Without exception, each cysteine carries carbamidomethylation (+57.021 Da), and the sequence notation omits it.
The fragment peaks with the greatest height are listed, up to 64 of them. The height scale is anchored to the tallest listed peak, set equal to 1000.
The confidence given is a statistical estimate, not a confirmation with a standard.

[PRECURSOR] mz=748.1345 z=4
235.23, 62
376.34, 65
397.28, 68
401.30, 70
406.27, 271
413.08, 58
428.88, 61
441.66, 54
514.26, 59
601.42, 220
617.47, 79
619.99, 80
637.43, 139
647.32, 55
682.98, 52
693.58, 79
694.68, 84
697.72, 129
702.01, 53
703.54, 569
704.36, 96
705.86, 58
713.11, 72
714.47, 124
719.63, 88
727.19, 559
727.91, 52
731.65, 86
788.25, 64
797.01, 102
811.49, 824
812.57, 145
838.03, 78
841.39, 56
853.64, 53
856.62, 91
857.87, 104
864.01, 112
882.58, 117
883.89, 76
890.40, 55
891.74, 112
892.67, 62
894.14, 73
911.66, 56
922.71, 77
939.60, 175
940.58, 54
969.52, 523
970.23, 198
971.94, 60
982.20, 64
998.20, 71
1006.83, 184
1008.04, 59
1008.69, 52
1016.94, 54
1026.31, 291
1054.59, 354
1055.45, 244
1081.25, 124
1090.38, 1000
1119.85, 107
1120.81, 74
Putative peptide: EYENR[Label:13C(6)15N(4)]K[Label:13C(6)15N(2)]DDIVQAITDELGAPLSLSER[Label:13C(6)15N(4)] (99%)
Elemental formula: C108[13C]18H205N25[15N]10O47; Theoretical neutral mass: 2988.5034 Da; Bonds covered: 9 of 25; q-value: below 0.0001
Peak labels: 401.30 [y3]; 514.26 [y4]; 601.42 [y5]; 714.47 [y6]; 811.49 [y7]; 406.27 [y7++]; 882.58 [y8]; 939.60 [y9]; 797.01 [b13++]; 969.52 [b16++]; 1026.31 [b17++]; 1054.59 [b18++]; 703.54 [b18+++]; 1090.38 [b19++]; 727.19 [b19+++]; 864.01 [b23+++]; 1081.25 [b19-H2O++]; 812.57 [y7 isotope]; 940.58 [y9 isotope]

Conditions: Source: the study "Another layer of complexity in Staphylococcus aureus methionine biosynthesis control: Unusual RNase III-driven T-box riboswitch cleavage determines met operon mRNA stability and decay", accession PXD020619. Taxonomy: Staphylococcus aureus subsp. aureus str. Newman. enzyme=trypsin. Fragmentation technique: CID. Fragment masses are of low resolution, good to about 0.5 m/z.